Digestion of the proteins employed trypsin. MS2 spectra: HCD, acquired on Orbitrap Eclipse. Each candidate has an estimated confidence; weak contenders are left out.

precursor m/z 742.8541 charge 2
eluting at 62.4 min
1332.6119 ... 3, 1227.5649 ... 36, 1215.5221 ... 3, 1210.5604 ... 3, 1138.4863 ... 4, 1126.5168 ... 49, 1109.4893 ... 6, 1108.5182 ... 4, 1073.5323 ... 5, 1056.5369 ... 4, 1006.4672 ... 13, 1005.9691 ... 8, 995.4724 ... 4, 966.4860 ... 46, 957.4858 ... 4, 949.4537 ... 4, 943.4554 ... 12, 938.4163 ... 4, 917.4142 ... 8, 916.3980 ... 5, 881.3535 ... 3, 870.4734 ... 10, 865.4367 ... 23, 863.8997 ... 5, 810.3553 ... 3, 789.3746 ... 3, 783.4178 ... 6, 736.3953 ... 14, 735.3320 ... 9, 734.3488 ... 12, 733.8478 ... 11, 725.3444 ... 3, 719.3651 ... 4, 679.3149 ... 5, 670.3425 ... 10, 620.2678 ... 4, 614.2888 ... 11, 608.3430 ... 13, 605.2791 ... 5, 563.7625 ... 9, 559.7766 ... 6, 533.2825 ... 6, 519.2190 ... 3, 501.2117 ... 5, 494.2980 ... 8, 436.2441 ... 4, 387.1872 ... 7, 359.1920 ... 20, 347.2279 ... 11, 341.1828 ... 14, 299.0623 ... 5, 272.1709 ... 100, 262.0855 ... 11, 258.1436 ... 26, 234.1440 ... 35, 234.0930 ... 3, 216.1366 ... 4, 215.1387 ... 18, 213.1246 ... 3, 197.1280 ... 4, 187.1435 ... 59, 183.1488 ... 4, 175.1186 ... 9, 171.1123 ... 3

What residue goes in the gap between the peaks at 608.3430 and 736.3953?
Subtraction gives 128.0523, which matches the residue mass of glutamine (Q) (128.0586).

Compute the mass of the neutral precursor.
With 1.00728 as the proton mass, (m/z − 1.00728) × 2 = 1483.694 Da.

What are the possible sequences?
SGLTC(cam)TEQNFISK - 99%

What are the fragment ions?
mz,ion
171.1123,internal-GL
187.1435,internal-LT-CO
197.1280,internal-LT-H2O
215.1387,internal-LT
216.1366,y(2)-H2O
234.1440,y(2)
258.1436,b(3)
262.0855,internal-TC(cam)
341.1828,b(4)-H2O
347.2279,y(3)
359.1920,b(4)
494.2980,y(4)
501.2117,b(5)-H2O
519.2190,b(5)
563.7625,y(9)++
605.2791,y(10)-H2O++
608.3430,y(5)
614.2888,y(10)++
620.2678,b(6)
719.3651,y(6)-NH3
733.8478,parent-H2O++
734.3488,parent-NH3++
736.3953,y(6)
865.4367,y(7)
949.4537,y(8)-NH3
966.4860,y(8)
1108.5182,y(9)-H2O
1109.4893,y(9)-NH3
1126.5168,y(9)
1138.4863,b(10)
1227.5649,y(10)

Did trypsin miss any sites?
Count: 0.